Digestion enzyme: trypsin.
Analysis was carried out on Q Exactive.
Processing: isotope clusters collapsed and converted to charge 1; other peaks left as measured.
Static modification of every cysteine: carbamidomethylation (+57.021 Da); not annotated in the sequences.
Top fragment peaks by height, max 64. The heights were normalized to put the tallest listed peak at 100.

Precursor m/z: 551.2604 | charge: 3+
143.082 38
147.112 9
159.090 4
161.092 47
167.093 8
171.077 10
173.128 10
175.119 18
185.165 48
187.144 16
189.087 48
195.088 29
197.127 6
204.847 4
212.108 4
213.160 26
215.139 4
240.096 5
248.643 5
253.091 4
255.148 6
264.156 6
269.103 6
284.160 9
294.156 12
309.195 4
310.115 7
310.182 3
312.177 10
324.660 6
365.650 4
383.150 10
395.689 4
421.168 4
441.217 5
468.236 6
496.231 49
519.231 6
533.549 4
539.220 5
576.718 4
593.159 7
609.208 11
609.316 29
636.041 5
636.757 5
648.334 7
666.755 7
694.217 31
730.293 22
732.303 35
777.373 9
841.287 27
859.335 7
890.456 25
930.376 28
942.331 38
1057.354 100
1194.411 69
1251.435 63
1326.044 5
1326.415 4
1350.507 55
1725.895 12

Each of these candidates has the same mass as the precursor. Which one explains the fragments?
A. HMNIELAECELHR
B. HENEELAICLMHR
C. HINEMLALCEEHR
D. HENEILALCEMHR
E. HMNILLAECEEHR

Result: E, HMNILLAECEEHR.

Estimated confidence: 0.99
Ion assignments: 175.119 -> y1+ | 212.108 -> y3-H2O++ | 269.103 -> b2+ | 312.177 -> y2+ | 365.650 -> y5++ | 383.150 -> b3+ | 421.168 -> y6-H2O++ | 441.217 -> y3+ | 468.236 -> a4+ | 496.231 -> b4+ | 609.316 -> b5+ | 730.293 -> y5+ | 859.335 -> y6+ | 930.376 -> y7+